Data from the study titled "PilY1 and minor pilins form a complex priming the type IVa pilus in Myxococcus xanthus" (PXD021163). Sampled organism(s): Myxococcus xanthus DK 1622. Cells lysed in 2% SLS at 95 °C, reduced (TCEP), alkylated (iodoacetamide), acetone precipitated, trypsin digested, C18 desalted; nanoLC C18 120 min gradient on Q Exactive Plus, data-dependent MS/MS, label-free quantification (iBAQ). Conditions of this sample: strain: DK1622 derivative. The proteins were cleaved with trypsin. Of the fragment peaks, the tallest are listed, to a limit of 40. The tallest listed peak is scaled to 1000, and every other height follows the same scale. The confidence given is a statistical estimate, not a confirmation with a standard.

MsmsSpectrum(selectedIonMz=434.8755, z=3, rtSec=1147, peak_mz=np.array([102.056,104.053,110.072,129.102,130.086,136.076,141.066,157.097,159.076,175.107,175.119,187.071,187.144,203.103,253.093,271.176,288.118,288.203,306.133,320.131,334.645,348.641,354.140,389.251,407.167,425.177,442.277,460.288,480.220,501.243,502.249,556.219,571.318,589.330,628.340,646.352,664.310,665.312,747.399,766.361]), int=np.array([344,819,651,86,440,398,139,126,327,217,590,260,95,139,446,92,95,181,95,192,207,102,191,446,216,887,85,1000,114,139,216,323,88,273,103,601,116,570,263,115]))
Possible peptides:
#1 HDTAMTGEATLR - firm, 99%
Modifications: none | Share of listed intensity explained: 74% | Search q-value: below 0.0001 | Residues the ladder does not order: H1-D2
Explained peaks: 102.056 immonium E, 104.053 immonium M, 110.072 immonium H, 141.066 internal-TG-H2O, 159.076 internal-TG, 175.119 y1, 187.071 internal-GE, 253.093 b2, 271.176 y2-NH3, 288.118 internal-DTA, 288.203 y2, 320.131 b6-H2O++, 348.641 b7-H2O++, 354.140 b3, 389.251 y3, 407.167 b4-H2O, 425.177 b4, 442.277 y4-H2O, 460.288 y4, 556.219 b5, 571.318 y5-H2O, 589.330 y5, 628.340 y6-H2O, 646.352 y6, 747.399 y7